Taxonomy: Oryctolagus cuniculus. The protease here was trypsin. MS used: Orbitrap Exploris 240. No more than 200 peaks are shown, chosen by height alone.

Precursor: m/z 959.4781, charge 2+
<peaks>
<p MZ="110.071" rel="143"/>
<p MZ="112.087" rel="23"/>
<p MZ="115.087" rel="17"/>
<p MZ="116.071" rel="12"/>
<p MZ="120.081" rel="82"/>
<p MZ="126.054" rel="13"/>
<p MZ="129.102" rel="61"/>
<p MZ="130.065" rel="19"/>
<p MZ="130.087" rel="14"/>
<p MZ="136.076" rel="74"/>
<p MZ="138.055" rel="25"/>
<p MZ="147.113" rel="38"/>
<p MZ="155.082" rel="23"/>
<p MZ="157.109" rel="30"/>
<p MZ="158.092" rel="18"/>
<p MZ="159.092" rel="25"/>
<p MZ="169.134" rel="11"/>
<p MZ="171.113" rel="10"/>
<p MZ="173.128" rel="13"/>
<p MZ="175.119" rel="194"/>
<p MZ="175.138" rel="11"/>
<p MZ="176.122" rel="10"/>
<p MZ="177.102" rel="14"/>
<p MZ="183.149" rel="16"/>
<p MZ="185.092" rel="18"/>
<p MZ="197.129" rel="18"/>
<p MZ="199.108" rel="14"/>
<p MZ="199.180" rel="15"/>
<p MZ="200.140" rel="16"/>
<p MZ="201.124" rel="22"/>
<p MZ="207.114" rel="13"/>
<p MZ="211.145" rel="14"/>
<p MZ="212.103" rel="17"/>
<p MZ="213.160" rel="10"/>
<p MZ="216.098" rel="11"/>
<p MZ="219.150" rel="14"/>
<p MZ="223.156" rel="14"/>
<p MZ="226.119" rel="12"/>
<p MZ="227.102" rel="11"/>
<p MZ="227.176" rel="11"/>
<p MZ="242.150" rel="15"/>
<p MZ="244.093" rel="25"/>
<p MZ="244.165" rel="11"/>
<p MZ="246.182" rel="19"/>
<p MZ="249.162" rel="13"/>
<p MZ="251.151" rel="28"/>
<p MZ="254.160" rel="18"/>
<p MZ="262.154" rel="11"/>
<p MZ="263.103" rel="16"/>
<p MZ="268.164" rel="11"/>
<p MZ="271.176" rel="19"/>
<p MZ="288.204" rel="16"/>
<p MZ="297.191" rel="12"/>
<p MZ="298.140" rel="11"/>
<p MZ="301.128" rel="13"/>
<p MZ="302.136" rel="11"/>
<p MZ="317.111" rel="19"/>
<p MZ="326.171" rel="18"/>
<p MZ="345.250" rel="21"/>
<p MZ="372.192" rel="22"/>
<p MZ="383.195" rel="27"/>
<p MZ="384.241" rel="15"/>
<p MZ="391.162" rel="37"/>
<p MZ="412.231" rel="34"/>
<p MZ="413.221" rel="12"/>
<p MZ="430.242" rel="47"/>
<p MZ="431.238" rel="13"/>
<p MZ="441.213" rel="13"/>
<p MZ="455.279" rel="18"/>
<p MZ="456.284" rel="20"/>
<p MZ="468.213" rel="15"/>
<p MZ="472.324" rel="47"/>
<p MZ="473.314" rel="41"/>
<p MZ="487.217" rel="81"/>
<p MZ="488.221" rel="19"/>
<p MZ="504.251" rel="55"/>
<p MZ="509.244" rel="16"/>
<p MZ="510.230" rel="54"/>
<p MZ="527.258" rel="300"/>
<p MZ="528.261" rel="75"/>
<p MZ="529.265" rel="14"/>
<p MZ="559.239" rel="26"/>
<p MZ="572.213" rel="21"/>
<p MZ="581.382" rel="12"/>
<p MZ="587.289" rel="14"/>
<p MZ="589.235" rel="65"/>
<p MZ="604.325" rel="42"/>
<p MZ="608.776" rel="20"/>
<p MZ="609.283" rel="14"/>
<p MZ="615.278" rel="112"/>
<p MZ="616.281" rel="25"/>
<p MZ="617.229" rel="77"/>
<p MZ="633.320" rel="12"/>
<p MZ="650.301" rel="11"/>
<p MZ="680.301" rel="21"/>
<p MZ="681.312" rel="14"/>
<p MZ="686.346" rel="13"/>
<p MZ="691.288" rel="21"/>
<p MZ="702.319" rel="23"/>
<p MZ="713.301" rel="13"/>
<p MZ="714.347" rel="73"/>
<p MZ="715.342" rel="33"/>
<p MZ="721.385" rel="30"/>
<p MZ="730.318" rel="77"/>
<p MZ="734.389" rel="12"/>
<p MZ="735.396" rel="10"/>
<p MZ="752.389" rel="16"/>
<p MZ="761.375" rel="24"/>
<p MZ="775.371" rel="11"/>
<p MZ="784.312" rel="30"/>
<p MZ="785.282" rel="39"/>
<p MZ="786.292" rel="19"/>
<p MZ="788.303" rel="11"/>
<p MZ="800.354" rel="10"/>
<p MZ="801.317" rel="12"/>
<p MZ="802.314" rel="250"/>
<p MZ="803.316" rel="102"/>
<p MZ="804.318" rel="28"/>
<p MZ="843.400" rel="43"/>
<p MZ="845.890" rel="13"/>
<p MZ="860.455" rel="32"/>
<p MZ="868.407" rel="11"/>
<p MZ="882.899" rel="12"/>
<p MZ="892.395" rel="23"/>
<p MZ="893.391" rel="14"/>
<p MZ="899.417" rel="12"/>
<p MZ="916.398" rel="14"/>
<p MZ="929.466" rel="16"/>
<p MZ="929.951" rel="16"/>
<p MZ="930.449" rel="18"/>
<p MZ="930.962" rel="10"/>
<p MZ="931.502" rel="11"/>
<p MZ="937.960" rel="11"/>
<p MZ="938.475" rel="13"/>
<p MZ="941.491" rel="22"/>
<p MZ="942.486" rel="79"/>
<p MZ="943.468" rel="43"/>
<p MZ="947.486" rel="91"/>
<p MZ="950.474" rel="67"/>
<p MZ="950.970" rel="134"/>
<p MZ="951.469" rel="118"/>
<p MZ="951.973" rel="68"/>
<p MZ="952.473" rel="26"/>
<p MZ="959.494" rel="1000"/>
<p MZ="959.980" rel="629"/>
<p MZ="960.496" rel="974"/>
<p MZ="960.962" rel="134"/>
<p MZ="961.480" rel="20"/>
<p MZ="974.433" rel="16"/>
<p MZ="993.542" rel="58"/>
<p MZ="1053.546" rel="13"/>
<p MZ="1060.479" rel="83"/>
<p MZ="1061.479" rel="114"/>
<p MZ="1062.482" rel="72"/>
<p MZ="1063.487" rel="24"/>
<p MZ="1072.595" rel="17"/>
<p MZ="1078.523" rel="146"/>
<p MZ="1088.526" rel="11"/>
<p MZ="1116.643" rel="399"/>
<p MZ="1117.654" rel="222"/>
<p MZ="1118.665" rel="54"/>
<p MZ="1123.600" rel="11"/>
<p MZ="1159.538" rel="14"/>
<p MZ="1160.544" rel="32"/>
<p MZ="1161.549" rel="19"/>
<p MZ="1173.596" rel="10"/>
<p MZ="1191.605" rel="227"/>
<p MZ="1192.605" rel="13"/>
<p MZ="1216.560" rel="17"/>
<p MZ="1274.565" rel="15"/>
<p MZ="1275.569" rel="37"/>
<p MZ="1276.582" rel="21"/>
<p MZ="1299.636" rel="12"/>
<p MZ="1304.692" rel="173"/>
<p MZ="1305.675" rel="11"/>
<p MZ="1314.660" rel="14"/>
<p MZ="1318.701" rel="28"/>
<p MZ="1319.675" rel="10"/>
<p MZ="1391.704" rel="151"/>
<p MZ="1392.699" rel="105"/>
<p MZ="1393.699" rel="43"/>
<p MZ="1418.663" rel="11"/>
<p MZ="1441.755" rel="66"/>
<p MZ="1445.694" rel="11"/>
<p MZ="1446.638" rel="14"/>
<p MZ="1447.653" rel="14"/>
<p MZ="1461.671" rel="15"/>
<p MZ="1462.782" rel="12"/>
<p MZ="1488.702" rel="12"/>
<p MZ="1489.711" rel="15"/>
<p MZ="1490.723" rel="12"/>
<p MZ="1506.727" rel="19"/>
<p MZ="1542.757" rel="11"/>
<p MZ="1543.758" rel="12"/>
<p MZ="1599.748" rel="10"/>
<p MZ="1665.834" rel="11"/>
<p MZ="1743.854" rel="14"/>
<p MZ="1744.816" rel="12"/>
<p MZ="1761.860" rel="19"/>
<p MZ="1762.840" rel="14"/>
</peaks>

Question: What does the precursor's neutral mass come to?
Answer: Evaluating 2 × (m/z − 1.00728) gives 1916.942 Da.

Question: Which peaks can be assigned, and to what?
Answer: 175.119 -> y1 | 288.204 -> y2 | 472.324 -> y4 | 1116.643 -> y10 | 1391.704 -> y12 | 1506.727 -> y13 | 1761.860 -> y16 | 254.160 -> b2 | 412.231 -> b4 | 527.258 -> b5 | 802.314 -> b7 | 559.239 -> b10^2+ | 608.776 -> b11^2+ | 1446.638 -> b13 | 1743.854 -> b16 | 157.109 -> y1-H2O | 158.092 -> y1-NH3 | 271.176 -> y2-NH3 | 1488.702 -> y13-H2O | 1489.711 -> y13-NH3 | 1744.816 -> y16-NH3 | 509.244 -> b5-H2O | 510.230 -> b5-NH3 | 784.312 -> b7-H2O | 785.282 -> b7-NH3 | 650.301 -> b12-H2O^2+ | 950.474 -> p-H2O^2+ | 950.970 -> p-NH3^2+ | 302.136 -> internal TEA | 112.087 -> imm(R-NH3) | 120.081 -> imm(F) | 176.122 -> y1 isotope | 528.261 -> b5 isotope | 529.265 -> b5 2nd isotope | 609.283 -> b11^2+ isotope | 786.292 -> b7-NH3 isotope | 803.316 -> b7 isotope | 804.318 -> b7 2nd isotope | 951.469 -> p-NH3^2+ isotope | 951.973 -> p-NH3^2+ 2nd isotope | 952.473 -> p-NH3^2+ 3rd isotope | 1117.654 -> y10 isotope | 1118.665 -> y10 2nd isotope | 1392.699 -> y12 isotope | 1393.699 -> y12 2nd isotope | 1447.653 -> b13 isotope | 1490.723 -> y13-NH3 isotope

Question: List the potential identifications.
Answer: RPSAN[Deamidated]C[Carbamidomethyl]DPFAVTEALIR
Estimated confidence: 99%

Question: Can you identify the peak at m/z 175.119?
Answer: Peak m/z 175.119 -> y1: the last residue (R), charge 1+.